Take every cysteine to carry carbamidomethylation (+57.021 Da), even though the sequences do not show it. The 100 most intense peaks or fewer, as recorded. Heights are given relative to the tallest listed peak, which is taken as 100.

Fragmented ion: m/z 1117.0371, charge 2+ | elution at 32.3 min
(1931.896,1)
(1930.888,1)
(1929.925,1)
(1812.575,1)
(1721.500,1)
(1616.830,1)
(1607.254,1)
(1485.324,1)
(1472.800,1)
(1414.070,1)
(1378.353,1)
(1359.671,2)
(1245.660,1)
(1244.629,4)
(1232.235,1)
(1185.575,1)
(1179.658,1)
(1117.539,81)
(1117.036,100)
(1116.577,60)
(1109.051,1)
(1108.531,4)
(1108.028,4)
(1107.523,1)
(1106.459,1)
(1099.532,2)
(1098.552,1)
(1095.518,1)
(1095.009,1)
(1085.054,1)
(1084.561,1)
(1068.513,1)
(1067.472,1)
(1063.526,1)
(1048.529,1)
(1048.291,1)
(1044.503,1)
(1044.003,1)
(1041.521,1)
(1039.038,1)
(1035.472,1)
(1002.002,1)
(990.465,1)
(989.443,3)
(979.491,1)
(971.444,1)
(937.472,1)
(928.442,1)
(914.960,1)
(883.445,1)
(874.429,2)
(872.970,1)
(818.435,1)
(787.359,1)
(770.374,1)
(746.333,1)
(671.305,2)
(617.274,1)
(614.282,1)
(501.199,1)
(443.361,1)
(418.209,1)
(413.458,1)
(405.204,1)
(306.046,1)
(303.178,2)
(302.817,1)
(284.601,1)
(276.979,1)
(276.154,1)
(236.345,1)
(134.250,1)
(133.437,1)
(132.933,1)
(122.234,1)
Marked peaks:
276.154,y2
405.204,y3
1048.529,y9
1244.629,y11
1359.671,y12
1616.830,y14
872.970,y15^2+
937.472,y16^2+
1002.002,y17^2+
617.274,b5
746.333,b6
874.429,b7
989.443,b8
1185.575,b10
914.960,b16^2+
979.491,b17^2+
1044.003,b18^2+
971.444,b8-18
1068.513,b9-18
671.305,b12-18^2+
1035.472,b18-17^2+
1108.028,precursor-18^2+
1044.503,b18^2+ isotope
1108.531,precursor-18^2+ isotope
Leading candidate: TEEEKEKDPVSSLENLEEK
Conf.: 0.99
Alternatives: nothing close
Theoretical neutral mass: 2232.0645 Da | Mass error: -2.2 ppm | Explained intensity: 11% | Backbone bonds with an ion: 11 of 18 | Residues whose order the peaks leave open: T1-E2, P9-V10, S11-L16

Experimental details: Recorded for this sample: run type: standard. Fragmented by HCD. The peptides are synthetic standards.